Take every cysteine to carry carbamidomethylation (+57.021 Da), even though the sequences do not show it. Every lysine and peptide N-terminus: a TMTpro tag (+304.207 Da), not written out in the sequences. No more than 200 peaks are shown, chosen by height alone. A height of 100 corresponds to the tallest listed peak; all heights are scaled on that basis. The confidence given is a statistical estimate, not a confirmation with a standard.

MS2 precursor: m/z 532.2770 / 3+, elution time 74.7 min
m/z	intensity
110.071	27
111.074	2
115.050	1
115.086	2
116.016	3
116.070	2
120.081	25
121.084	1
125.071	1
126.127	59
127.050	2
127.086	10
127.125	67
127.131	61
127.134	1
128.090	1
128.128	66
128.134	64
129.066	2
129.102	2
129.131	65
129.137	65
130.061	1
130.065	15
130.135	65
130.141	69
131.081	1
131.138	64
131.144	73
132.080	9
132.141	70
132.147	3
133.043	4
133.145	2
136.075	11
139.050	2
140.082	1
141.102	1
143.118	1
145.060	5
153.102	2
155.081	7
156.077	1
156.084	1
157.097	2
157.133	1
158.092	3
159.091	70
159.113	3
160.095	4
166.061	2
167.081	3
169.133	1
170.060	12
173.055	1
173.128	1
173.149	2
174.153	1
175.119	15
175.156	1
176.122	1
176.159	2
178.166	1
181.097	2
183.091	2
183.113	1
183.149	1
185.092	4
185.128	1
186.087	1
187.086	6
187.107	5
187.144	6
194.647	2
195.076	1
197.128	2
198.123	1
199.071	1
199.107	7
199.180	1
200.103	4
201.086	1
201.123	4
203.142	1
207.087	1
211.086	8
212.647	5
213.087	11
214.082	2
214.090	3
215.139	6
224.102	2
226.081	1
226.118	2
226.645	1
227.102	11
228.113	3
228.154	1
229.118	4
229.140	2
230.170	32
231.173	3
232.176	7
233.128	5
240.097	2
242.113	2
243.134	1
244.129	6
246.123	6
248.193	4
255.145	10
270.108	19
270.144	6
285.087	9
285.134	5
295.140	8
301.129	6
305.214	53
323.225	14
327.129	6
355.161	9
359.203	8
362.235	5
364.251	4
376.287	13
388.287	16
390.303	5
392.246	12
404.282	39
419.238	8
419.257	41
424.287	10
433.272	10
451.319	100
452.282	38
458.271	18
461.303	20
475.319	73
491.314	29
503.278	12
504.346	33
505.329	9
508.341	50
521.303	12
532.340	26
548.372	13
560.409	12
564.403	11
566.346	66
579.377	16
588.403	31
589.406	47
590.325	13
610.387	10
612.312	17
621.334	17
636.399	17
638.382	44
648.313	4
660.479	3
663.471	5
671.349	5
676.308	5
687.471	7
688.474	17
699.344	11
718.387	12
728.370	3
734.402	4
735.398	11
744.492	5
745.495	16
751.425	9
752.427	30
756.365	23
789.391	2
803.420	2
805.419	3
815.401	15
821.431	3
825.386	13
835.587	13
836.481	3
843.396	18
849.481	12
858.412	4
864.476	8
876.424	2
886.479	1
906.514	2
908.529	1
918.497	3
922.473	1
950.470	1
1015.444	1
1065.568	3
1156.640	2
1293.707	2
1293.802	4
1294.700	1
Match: FCSGSWDK
Confidence: 0.99
Calculated mass: 1593.8107 Da; Precursor error: -0.9 ppm; Matched intensity: 51%; Bond coverage: 7 of 7; From protein: Ribosome biogenesis protein WDR12 (Wdr12, Q9JJA4); Protein positions: 204-211; Residues the ladder does not order: none
Marked peaks:
| m/z | ion |
|---|---|
| 451.319 | y1 |
| 131.144 | reporter |
| 132.141 | reporter |
| 159.091 | imm W |
| 130.141 | reporter |
| 127.125 | reporter |
| 128.128 | reporter |
| 566.346 | y2 |
| 129.137 | reporter |
| 129.131 | reporter |
| 130.135 | reporter |
| 128.134 | reporter |
| 131.138 | reporter |
| 127.131 | reporter |
| 126.127 | reporter |
| 305.214 | intact tag |
| 452.282 | b1 |
| 752.427 | y3 |
| 120.081 | imm F |
| 756.365 | b4 |
| 843.396 | b5 |
| 612.312 | b2 |
| 815.401 | a5 |
| 825.386 | b5-H2O |
| 699.344 | b3 |
| 735.398 | y3-NH3 |
| 424.287 | a1 |
| 671.349 | a3 |
| 160.095 | imm W isotope |
| 133.043 | imm C(cam) |
| 728.370 | a4 |
| 132.147 | reporter |
| 133.145 | reporter |
| 121.084 | imm F isotope |
| 127.134 | reporter |

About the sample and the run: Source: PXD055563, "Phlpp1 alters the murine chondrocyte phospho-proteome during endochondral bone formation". Origin (species): Mus musculus. Recorded for this sample: material: chondrocytes; extract: total protein (unenriched); fraction: 12. Protease used: trypsin. Instrument: Orbitrap Fusion Lumos.